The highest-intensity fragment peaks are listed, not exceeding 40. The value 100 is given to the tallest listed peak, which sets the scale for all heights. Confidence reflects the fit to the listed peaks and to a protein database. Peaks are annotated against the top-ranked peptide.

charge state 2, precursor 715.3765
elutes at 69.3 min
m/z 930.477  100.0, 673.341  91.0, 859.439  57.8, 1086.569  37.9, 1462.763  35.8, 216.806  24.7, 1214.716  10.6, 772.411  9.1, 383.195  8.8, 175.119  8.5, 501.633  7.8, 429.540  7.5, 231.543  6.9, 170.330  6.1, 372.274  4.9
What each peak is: 175.119 -> y1, 673.341 -> y5, 772.411 -> y6, 859.439 -> y7, 930.477 -> y8, 1086.569 -> y10, 383.195 -> b4-H2O
Match: ETLGVASVPSQWR - very strong
Calculated mass: 1428.7361 Da
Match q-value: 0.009
Protein match: Cytoplasmic dynein 2 intermediate chain 2 (DYNC2I2, Q96EX3)
Residues the ladder does not order: E1-L3, G4-V5, P9-W12

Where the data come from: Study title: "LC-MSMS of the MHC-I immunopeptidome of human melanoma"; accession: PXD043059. Sample: Homo sapiens. Sample conditions: extract: MHC class I immunoprecipitated peptides. Take into account that no protease digestion was applied to these peptides. Instrument = orbitrap.